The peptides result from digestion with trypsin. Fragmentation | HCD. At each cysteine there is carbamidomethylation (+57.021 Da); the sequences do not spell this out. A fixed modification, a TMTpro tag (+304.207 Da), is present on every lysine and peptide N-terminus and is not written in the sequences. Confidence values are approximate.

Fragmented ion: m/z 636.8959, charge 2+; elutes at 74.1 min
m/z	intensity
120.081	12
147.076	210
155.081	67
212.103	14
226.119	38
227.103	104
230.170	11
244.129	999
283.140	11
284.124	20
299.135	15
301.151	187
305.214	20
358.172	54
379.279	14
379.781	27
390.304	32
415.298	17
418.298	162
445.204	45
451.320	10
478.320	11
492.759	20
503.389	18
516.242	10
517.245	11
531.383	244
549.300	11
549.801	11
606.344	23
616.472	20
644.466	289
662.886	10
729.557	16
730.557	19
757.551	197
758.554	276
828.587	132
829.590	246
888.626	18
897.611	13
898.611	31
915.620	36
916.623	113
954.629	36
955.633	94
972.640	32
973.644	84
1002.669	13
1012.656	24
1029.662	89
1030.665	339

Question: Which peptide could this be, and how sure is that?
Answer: LIILASGGPQ
Confidence in the match: 99%

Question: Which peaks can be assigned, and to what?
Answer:
244.129 y2
644.466 b3
531.383 b2
147.076 y1
757.551 b4
301.151 y3
418.298 b1
828.587 b5
227.103 y2-NH3
1029.662 b8
155.081 internal-GP
358.172 y4
445.204 y5
226.119 y2-H2O
954.629 b7-H2O
915.620 b6
972.640 b7
390.304 a1
305.214 tag ion
284.124 y3-NH3
616.472 a3
503.389 a2
729.557 a4
299.135 internal-SGGP
212.103 internal-GGP
897.611 b6-H2O
283.140 y3-H2O
516.242 y6

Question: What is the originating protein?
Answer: Catenin beta-1 (Ctnnb1, Q02248), residues 313 to 322.

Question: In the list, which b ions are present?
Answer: b1, b2, b3, b4, b5, b6, b7 and b8.